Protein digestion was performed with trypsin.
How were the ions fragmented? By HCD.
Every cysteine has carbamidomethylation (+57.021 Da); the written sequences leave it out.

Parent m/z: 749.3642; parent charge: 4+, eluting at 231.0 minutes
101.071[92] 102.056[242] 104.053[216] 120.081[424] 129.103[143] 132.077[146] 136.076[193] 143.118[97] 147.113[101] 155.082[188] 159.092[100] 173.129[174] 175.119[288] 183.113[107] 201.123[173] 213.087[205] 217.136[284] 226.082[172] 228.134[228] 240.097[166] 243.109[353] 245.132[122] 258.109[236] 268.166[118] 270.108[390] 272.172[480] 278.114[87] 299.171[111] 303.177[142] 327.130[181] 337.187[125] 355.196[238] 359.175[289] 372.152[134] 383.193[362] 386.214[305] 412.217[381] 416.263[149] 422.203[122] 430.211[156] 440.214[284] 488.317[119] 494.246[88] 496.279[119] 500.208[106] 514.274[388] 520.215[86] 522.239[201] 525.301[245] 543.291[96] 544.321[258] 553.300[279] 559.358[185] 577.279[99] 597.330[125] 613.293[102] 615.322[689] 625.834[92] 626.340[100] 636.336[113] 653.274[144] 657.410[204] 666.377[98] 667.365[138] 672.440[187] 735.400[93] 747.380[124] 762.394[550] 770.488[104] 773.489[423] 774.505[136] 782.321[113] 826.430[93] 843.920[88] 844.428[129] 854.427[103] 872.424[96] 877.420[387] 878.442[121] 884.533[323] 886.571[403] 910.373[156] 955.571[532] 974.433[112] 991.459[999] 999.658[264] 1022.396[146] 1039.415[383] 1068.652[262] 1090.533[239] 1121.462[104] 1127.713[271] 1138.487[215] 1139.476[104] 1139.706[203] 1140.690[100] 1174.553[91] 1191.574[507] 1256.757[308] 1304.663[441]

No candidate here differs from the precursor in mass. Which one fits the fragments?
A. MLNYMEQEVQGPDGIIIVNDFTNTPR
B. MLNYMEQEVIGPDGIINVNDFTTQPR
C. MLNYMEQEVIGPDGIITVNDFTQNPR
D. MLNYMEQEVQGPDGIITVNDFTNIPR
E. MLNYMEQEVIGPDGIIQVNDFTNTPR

C, peptide MLNYMEQEVIGPDGIITVNDFTQNPR.

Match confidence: 99%
Labelled peaks: y1 at 175.119, y2 at 272.172, y3 at 386.214, y4 at 514.274, y5 at 615.322, y6 at 762.394, y7 at 877.420, y8 at 991.459, y9 at 1090.533, y10 at 1191.574, y11 at 1304.663, y15(2+) at 843.920, y16(2+) at 872.424, b2 at 245.132, b3 at 359.175, b4 at 522.239, b5 at 653.274, b6 at 782.321, b7 at 910.373, b8 at 1039.415, b9 at 1138.487, y7-H2O(2+) at 430.211, y8-NH3 at 974.433, y10-NH3 at 1174.553, b8-NH3 at 1022.396, b9-NH3 at 1121.462, a2 at 217.136, a4 at 494.246, int GP at 155.082, int TV-CO at 173.129, int TV-H2O at 183.113, int TV at 201.123, int PD at 213.087, int LN at 228.134, int EQ-H2O at 240.097, int QN at 243.109, int EQ at 258.109, int IGP at 268.166, int GPD at 270.108, int NY at 278.114, int GPDG at 327.130, int IGPD at 383.193, int PDGII at 496.279, Imm-Q at 101.071, Imm-E at 102.056, Imm-M at 104.053, Imm-F at 120.081, Imm-Y at 136.076, y15(2+) M+1 at 844.428